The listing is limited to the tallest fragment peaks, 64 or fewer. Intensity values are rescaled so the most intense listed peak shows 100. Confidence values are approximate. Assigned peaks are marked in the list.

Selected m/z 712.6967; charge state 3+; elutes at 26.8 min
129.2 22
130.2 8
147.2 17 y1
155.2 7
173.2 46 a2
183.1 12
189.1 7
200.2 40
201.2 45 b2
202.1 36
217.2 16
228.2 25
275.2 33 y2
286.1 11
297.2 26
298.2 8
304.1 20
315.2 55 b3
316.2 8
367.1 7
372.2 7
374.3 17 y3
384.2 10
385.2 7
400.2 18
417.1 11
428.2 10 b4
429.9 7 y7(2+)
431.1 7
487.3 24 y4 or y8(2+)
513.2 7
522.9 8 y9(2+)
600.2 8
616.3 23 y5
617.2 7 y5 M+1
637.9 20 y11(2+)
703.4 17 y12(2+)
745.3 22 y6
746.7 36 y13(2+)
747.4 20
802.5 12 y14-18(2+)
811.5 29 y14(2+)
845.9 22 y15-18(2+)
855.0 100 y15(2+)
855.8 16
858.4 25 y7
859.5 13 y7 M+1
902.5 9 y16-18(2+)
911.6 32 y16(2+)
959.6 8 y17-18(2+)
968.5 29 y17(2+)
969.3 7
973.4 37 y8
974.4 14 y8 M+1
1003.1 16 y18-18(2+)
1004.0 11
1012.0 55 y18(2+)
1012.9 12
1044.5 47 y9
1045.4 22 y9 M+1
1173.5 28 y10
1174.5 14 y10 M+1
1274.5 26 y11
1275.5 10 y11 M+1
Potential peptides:
* ISNLSESMTEADLEELVKK, probability 99%
Modifications: none
Monoisotopic mass: 2135.0668 Da
Explained intensity: 70%
Cleavages seen: 17 of 18
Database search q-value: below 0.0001
Protein: Eukaryotic translation initiation factor 3 subunit G-1 (eIF3g1, Q9W4X7)
Position in protein: 192-210
Neutral mass: 2135.068 Da

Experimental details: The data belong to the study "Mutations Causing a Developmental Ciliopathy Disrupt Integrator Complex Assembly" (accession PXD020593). Species listed for the study: Drosophila melanogaster and Homo sapiens. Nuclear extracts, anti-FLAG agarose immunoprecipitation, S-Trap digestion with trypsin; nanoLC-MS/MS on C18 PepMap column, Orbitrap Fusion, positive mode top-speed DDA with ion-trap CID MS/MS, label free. Experimental condition: strain: S2. The proteins underwent trypsin digestion. These spectra were measured on Orbitrap Fusion. Expect fragment mass errors of up to 0.5 m/z.